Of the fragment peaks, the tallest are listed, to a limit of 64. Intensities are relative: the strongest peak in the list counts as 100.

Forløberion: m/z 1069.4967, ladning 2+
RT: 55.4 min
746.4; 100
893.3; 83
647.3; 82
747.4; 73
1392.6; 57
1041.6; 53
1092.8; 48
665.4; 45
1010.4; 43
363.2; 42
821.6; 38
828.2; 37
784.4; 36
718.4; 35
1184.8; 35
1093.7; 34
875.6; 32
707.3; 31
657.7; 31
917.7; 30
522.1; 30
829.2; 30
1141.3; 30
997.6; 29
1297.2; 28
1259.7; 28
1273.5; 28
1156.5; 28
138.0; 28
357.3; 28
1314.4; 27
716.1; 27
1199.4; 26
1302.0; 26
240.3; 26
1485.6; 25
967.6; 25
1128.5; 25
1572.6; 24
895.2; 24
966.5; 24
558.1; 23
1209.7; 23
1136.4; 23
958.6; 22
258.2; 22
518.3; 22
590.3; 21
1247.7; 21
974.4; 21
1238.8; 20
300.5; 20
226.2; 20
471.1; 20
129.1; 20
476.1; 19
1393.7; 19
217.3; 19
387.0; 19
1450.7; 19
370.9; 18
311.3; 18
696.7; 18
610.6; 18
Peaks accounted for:
- 129.1: y1-H2O
- 226.2: b2-H2O
- 258.2: y2-H2O
- 363.2: y3
- 471.1: b4-NH3
- 476.1: y4
- 590.3: y5
- 647.3: y6
- 746.4: y7
- 893.3: y8
- 974.4: y9-H2O
- 1128.5: b11-H2O
- 1392.6: y13 or b13
Possible identities: {"ENDENSGPTTTVFVGNISEK": 0.90}
PTMs: none; Theoretical neutral mass: 2136.9811 Da; Intensity explained: 27%; Bonds covered: 6 of 19; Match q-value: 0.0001; Neutral mass: 2136.979 Da; Residues whose order the peaks leave open: E1-V12, S18-K20

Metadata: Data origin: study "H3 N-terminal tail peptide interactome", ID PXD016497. organism=Xenopus laevis. Recorded for this sample: material: egg extract; extract: biotinylated H3.3 N-terminal tail peptide pull-down, streptavidin beads. The proteins were cleaved with trypsin. Tandem mass spectra were obtained on Orbitrap Fusion by means of HCD fragmentation. MS2 resolution: low (0.5 m/z tolerance).